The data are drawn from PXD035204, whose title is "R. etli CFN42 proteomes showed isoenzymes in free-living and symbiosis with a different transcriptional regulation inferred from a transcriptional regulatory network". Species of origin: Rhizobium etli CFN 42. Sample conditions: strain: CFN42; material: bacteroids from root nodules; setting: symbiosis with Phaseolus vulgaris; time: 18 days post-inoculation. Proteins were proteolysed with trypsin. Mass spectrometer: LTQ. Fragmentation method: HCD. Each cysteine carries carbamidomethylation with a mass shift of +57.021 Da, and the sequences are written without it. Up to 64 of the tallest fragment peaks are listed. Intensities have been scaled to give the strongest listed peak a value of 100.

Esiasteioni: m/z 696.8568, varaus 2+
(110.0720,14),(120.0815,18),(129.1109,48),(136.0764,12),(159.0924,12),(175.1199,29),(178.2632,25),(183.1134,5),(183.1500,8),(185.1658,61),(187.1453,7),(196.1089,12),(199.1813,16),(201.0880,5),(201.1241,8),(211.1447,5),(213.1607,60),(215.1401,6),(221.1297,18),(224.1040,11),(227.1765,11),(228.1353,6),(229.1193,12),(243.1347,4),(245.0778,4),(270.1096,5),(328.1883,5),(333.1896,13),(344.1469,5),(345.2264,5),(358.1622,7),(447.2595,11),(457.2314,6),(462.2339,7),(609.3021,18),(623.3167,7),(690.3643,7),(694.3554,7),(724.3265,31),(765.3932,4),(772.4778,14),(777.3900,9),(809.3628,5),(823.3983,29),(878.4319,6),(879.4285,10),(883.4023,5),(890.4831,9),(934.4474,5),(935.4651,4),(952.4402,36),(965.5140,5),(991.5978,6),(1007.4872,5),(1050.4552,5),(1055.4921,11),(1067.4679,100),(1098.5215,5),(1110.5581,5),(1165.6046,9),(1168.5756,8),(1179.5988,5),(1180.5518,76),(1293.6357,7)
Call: VLIDEVDFEGTR
Confidence: 99%
Also possible: -
Intensity explained: 59%
Cleavages seen: 10 of 11
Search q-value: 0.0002
Protein match: DNA topoisomerase 4 subunit B (parE, Q2K867)
Position in protein: 619-630
Species: Rhizobium etli
Observed mass: 1391.699 Da
Order taken from the database: G10-T11
Fragment ions: {"175.12": "y1", "333.19": "y3", "462.23": "y4", "609.30": "y5", "724.33": "y6", "823.40": "y7", "952.44": "y8", "1067.47": "y9", "1180.55": "y10", "1293.64": "y11", "213.16": "b2", "185.17": "a2", "199.18": "int. LI-28", "201.12": "int. ID-28", "227.18": "int. LI", "229.12": "int. ID", "245.08": "int. DE", "344.15": "int. DEV", "358.16": "int. IDE", "457.23": "int. IDEV", "120.08": "imm. F"}